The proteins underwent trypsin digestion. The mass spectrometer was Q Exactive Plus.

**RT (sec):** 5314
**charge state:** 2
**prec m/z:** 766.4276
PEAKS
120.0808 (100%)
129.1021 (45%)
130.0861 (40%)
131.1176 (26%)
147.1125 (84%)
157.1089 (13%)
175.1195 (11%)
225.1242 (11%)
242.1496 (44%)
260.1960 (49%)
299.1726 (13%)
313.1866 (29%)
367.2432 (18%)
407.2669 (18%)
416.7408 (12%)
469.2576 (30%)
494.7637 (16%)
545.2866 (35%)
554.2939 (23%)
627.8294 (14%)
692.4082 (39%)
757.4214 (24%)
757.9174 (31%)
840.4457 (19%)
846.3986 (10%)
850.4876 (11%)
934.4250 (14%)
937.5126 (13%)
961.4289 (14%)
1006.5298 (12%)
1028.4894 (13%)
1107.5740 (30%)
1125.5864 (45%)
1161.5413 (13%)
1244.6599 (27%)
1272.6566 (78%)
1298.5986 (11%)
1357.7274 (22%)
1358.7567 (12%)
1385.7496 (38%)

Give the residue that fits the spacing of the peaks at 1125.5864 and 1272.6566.
Difference 147.0702, in line with phenylalanine (F) (residue mass 147.0684).

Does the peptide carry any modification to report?
Negative.

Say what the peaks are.
147.1125 y1 +K, 260.1960 y2 +I, 407.2669 y3 +F, 840.4457 y8, 367.2432 b3 +RPI, 692.4082 b6 +PLD, 850.4876 b8 +SA, 937.5126 b9 +S, 469.2576 b9 2+, 1125.5864 b11 +ST, 1272.6566 b12 +F, 1385.7496 b13 +I, 129.1021 y1-H2O, 130.0861 y1-NH3, 1357.7274 y13-H2O, 416.7408 b8-H2O 2+, 1006.5298 b10-H2O, 1107.5740 b11-H2O, 554.2939 b11-H2O 2+, 627.8294 b12-H2O 2+, 1244.6599 a12, 757.4214 prec-H2O 2+, 757.9174 prec-NH3 2+, 120.0808 imm F

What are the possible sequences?
1. RPIPLDSASSTFIK	firm